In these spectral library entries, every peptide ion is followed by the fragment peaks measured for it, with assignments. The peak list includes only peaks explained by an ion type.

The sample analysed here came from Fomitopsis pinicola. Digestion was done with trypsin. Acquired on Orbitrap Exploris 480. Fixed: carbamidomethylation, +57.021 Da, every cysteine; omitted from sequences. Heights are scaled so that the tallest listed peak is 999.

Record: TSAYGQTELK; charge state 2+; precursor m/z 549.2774
129.102 411 y1-H2O
130.086 206 y1-NH3
136.076 822 Y immonium
147.113 297 y1
159.076 148 internal-SA
161.092 861 a2
171.076 999 b2-H2O
189.087 571 b2
242.112 712 b3-H2O
260.124 181 b3
260.197 210 y2
490.287 326 y4
675.368 995 y6
838.424 925 y7
909.467 645 y8
996.493 248 y9
Reliability: confident

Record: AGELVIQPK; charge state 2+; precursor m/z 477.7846
129.066 507 b2
129.102 453 y1-H2O
130.085 117 y1-NH3
147.113 218 y1
226.156 109 y2-H2O
244.166 999 y2
258.108 529 b3
354.214 222 y3-H2O
355.199 229 y3-NH3
371.187 107 b4
372.227 155 y3
485.309 358 y4
584.379 407 y5
697.459 411 y6
Reliability: confident